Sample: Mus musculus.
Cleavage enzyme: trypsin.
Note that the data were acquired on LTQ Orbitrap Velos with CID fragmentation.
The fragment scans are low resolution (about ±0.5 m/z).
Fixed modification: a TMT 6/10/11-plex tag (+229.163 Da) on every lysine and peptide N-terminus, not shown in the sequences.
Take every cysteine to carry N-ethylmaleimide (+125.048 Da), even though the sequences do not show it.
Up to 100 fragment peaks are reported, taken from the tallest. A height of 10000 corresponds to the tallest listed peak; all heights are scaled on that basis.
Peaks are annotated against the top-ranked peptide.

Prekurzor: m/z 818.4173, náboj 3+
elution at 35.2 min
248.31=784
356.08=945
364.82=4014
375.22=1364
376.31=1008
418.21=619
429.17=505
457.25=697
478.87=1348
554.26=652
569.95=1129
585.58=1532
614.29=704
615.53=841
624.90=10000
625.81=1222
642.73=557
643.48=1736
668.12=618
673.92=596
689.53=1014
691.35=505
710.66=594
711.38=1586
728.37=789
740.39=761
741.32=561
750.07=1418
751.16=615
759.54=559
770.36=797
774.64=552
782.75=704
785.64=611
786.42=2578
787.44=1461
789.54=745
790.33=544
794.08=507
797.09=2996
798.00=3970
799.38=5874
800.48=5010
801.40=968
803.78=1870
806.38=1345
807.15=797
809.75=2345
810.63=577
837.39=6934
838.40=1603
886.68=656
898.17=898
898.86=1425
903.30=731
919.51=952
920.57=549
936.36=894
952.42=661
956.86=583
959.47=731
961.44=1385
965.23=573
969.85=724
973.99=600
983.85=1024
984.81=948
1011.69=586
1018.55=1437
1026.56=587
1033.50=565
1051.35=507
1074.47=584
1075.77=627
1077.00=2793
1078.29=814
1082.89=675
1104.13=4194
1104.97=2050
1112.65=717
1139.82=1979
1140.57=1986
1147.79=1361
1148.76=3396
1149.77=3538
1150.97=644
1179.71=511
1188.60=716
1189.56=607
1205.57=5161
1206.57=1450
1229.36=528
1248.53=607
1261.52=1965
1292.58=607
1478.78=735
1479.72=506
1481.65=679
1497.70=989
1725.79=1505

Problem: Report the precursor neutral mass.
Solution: 2452.230 Da [(m/z − 1.00728) × 3].

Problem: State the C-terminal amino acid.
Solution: R, arginine.

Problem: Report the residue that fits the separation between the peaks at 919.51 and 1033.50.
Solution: Here the gap is 113.99, a match for asparagine (N) with its residue mass of 114.04.

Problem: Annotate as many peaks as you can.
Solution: 418.21 -> y4, 728.37 -> y7, 364.82 -> y7^2, 429.17 -> y8^2, 478.87 -> y9^2, 1248.53 -> y11, 624.90 -> y11^2, 969.85 -> y17^2, 1026.56 -> y18^2, 1077.00 -> y19^2, 643.48 -> b4, 806.38 -> b5, 919.51 -> b6, 1033.50 -> b7, 1205.57 -> b9, 1497.70 -> b11, 799.38 -> b12^2, 1725.79 -> b13, 1018.55 -> b16^2, 1075.77 -> b18^2, 1139.82 -> b19^2, 614.29 -> y6-NH3, 1188.60 -> b9-NH3, 740.39 -> b11-H2O^2, 961.44 -> y17-NH3^2 or y17-H2O^2, 920.57 -> b6 isotope, 1189.56 -> b9-NH3 isotope, 1206.57 -> b9 isotope

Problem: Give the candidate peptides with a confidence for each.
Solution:
  ATLQYLNGDYEVEPGRGGER | near certain, 99%

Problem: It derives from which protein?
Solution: Adenylate cyclase type 6 (Adcy6, Q01341), residues 516 to 535.

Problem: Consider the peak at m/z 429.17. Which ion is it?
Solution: The ion observed at m/z 429.17 is y8^2. It represents the last 8 residues (EPGRGGER), charge 2+.

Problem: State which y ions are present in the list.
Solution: y4, y7, y8, y9, y11, y17, y18 and y19.